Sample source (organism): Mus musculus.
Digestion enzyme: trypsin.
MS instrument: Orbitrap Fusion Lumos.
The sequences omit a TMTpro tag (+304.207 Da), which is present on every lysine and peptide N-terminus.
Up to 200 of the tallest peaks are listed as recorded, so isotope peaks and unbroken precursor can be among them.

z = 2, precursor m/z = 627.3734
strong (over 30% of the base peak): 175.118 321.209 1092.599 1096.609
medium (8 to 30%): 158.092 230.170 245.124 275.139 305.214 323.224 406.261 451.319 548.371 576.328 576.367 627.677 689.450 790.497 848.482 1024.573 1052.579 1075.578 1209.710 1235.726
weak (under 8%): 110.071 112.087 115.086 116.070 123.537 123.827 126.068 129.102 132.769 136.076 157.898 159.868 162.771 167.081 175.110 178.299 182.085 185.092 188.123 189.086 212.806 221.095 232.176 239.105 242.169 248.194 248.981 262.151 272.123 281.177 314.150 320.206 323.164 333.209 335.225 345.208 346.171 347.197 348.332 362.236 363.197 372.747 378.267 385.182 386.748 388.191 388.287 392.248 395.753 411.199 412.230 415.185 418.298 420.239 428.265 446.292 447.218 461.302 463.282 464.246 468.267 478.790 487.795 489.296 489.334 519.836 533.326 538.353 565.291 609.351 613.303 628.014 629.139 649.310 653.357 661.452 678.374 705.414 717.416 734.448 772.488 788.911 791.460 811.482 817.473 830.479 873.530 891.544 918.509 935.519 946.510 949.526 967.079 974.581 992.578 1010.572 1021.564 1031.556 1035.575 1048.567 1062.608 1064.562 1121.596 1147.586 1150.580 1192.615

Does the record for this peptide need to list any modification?
None to report.

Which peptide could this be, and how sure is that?
TGLITTTSR - 0.99

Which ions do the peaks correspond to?
y1	175.118
y2	262.151
y3	363.197
y4	464.246
y5	565.291
y6	678.374
y7	791.460
y8	848.482
b1	406.261
b2	463.282
b3	576.367
b4	689.450
b5	790.497
b6	891.544
y1-NH3	158.092
y2-NH3	245.124
y3-NH3	346.171
y4-NH3	447.218
b5-H2O	772.488
b6-H2O	873.530
b7-H2O	974.581
a1	378.267
a3	548.371
a4	661.452
immonium R-NH3	112.087
whole tag	305.214

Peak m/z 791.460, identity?
The annotation at m/z 791.460 is y7, which stands for the last 7 residues (LITTTSR), charge 1+.